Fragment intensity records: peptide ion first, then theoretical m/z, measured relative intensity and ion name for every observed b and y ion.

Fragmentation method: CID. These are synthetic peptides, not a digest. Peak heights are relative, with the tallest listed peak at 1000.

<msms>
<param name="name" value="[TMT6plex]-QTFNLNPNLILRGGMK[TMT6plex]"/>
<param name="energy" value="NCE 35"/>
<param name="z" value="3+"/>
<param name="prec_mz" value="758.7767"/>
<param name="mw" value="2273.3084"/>
<mass>1327.808 1271.695 1044.568 1003.628 959.051 950.027 947.515 908.527 890.544 884.507 855.996 834.993 833.472 827.486 777.460 721.429 720.388 664.408 621.359 615.881 606.345 564.338 558.860 507.316 502.318 459.276 376.276 358.229</mass>
<ab>77 38 38 115 923 154 423 385 77 77 77 154 154 192 77 1000 231 385 346 38 154 115 77 77 38 115 423 192</ab>
<label>"y10" "b9" "b7" "y7" "y15^2+" "b15^2+" "b6" "y14^2+" "y6" "b14^2+" "b13^2+" "y13^2+" "b5" "b12^2+" "y5" "y11^2+" "b4" "y10^2+" "y4" "y9^2+" "b3" "y3" "y8^2+" "y2" "y7^2+" "b2" "y1" "b1"</label>
</msms>

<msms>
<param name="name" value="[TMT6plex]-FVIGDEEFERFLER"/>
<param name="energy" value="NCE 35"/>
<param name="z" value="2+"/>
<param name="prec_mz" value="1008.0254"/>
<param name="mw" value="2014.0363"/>
<mass>1840.932 1711.889 1638.812 1539.744 1451.737 1426.660 1369.638 1295.636 1254.611 1166.593 1125.569 1019.525 996.526 920.970 890.482 856.448 849.458 819.910 799.906 770.376 761.440 726.372 720.415 713.833 646.413 627.809 589.391 564.314 476.307 417.246 377.239</mass>
<ab>210 20 10 30 40 40 20 170 460 40 80 130 30 140 130 50 10 30 20 30 1000 40 140 10 60 30 150 120 220 20 130</ab>
<label>"b13" "b12" "y13" "y12" "b10" "y11" "y10" "b9" "y9" "b8" "y8" "b7" "y7" "b13^2+" "b6" "b12^2+" "y6" "y13^2+" "b11^2+" "y12^2+" "b5" "b10^2+" "y5" "y11^2+" "b4" "y9^2+" "b3" "y4" "b2" "y3" "b1"</label>
</msms>

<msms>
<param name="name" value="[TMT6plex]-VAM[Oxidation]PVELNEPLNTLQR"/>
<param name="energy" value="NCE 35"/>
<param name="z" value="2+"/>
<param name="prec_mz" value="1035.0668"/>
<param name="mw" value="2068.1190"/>
<mass>1895.015 1766.956 1740.895 1669.858 1653.872 1552.824 1522.822 1438.781 1425.770 1326.701 1325.697 1228.645 1197.659 1099.602 1084.575 985.559 970.532 872.475 870.951 841.489 835.433 761.915 744.436 743.432 644.364 631.352 547.311 517.309 416.262 400.276 329.239</mass>
<ab>50 20 130 80 10 30 1000 50 40 240 20 360 410 60 240 170 150 180 70 920 20 80 30 80 20 80 310 60 30 330 190</ab>
<label>"b15" "b14" "y15" "y14" "b13" "b12" "y13" "b11" "y12" "y11" "b10" "b9" "y10" "b8" "y9" "b7" "y8" "b6" "y15^2+" "y7" "y14^2+" "y13^2+" "y6" "b5" "b4" "y5" "b3" "y4" "y3" "b2" "b1"</label>
</msms>

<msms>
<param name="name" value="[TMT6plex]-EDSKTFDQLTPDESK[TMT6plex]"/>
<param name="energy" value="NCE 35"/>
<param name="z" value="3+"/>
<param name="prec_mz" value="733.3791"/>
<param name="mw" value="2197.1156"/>
<mass>1394.700 1293.652 1180.568 1146.620 1052.510 1018.562 937.483 920.462 911.931 905.478 868.415 862.949 819.433 804.430 790.414 755.385 746.380 707.377 704.862 697.854 689.367 647.330 631.327 592.350 590.788 573.814 561.272 474.240 463.308 453.243 402.719 376.276 359.213 345.187</mass>
<ab>70 30 30 20 40 40 40 60 70 180 30 20 30 920 40 20 20 100 140 1000 640 180 30 80 50 50 60 30 80 70 210 170 40 30</ab>
<label>"b10" "b9" "b8" "y8" "b7" "y7" "b6" "y14^2+" "b14^2+" "y6" "b13^2+" "y13^2+" "y12^2+" "y5" "b5" "y11^2+" "b11^2+" "y4" "y10^2+" "b10^2+" "b4" "b9^2+" "y9^2+" "y3" "b8^2+" "y8^2+" "b3" "b2" "y2" "y6^2+" "y5^2+" "y1" "b1" "b4^2+"</label>
</msms>

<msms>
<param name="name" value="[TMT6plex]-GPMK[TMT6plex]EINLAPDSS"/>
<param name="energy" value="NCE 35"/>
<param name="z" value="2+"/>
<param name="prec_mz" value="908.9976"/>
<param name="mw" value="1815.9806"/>
<mass>1412.834 1341.797 1228.712 1114.669 1001.585 872.543 856.476 812.960 755.447 706.920 671.402 614.860 557.838 515.285 476.199 405.162</mass>
<ab>210 80 50 70 50 20 90 400 20 1000 500 410 80 20 30 70</ab>
<label>"b9" "b8" "b7" "b6" "b5" "b4" "b12^2+" "b11^2+" "b10^2+" "b9^2+" "b8^2+" "b7^2+" "b6^2+" "b3" "y5" "y4"</label>
</msms>

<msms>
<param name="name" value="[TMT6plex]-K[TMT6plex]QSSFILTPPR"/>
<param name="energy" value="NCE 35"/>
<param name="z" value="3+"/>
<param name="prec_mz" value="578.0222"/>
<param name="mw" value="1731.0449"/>
<mass>1363.835 1262.787 1149.703 1145.631 1036.619 1017.573 930.541 889.551 843.509 802.519 779.474 730.948 715.487 696.440 682.421 631.897 587.428 583.356 518.813 470.272 445.279 401.763 369.224 358.247 294.218 272.172 175.119</mass>
<ab>10 10 20 31 20 51 71 10 92 31 92 20 10 163 684 490 31 102 1000 214 316 143 194 102 82 20 41</ab>
<label>"b8" "b7" "b6" "y10" "b5" "y9" "y8" "b4" "y7" "b3" "b10^2+" "b9^2+" "b2" "y6" "b8^2+" "b7^2+" "b1" "y5" "b5^2+" "y4" "b4^2+" "b3^2+" "y3" "b2^2+" "b1^2+" "y2" "y1"</label>
</msms>

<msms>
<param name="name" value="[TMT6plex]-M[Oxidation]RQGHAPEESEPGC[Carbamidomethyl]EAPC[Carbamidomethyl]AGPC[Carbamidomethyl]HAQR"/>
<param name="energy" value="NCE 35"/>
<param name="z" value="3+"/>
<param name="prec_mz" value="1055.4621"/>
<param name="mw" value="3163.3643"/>
<mass>1883.758 1667.684 1497.695 1495.634 1353.579 1224.536 1170.504 1153.499 1119.952 1023.536 1006.904 1006.444 970.925 942.383 926.483 834.345 826.388 825.378 797.878 749.351 718.387 641.314 612.772 577.253</mass>
<ab>200 600 300 100 200 400 100 900 300 1000 800 900 400 100 300 1000 100 500 100 800 200 200 100 200</ab>
<label>"y17" "y15" "b11" "b25^2+" "y12" "y11" "b19^2+" "y10" "y20^2+" "b7" "y18^2+" "b16^2+" "b15^2+" "y17^2+" "b6" "y15^2+" "b13^2+" "y7" "b12^2+" "b11^2+" "b4" "b9^2+" "y11^2+" "y10^2+"</label>
</msms>

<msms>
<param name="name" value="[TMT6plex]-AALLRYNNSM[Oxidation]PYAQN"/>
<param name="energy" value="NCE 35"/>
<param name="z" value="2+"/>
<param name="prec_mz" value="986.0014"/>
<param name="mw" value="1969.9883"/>
<mass>1379.730 1373.590 1232.695 1145.663 1031.620 940.383 919.975 855.945 835.901 826.340 820.427 754.514 690.369 598.413 592.273 485.328 332.156</mass>
<ab>312 31 62 125 62 219 1000 562 125 156 250 62 31 62 219 62 31</ab>
<label>"b10" "y11" "b9" "b8" "b7" "y8" "b14^2+" "b13^2+" "y14^2+" "y7" "b12^2+" "b5" "b10^2+" "b4" "y5" "b3" "y3"</label>
</msms>

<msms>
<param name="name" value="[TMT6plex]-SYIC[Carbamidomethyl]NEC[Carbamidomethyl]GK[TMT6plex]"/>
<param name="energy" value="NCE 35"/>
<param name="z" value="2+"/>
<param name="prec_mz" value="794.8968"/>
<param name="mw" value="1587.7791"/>
<mass>1272.591 1213.518 1156.496 1109.528 996.466 867.423 836.413 753.380 722.370 593.350 498.726 480.266 433.297 376.276 317.202</mass>
<ab>210 60 90 350 1000 150 300 190 170 820 10 460 150 70 190</ab>
<label>"y8" "b8" "b7" "y7" "b6" "b5" "y5" "b4" "y4" "b3" "y6^2+" "b2" "y2" "y1" "b1"</label>
</msms>

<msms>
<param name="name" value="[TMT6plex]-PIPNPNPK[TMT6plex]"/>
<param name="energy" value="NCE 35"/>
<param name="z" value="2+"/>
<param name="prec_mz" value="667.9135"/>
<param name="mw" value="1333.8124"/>
<mass>1008.604 959.551 895.520 862.498 798.467 748.456 684.424 651.403 587.371 537.360 473.328 448.264 440.307 376.276 327.223</mass>
<ab>30 20 1000 200 40 30 330 240 50 50 440 20 650 70 20</ab>
<label>"y7" "b7" "y6" "b6" "y5" "b5" "y4" "b4" "y3" "b3" "y2" "y6^2+" "b2" "y1" "b1"</label>
</msms>

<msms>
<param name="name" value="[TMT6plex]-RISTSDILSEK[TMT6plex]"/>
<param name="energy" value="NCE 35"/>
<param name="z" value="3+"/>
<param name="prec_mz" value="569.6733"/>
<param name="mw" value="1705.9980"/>
<mass>1115.662 1002.578 889.494 818.518 705.434 666.372 601.851 592.350 558.335 505.318 501.793 445.251 409.763 387.737 376.276 353.221 344.221</mass>
<ab>20 60 30 290 170 130 140 560 370 170 260 1000 30 10 180 10 20</ab>
<label>"b8" "b7" "b6" "y5" "y4" "b10^2+" "b9^2+" "y3" "b8^2+" "y2" "b7^2+" "b6^2+" "y5^2+" "b5^2+" "y1" "y4^2+" "b4^2+"</label>
</msms>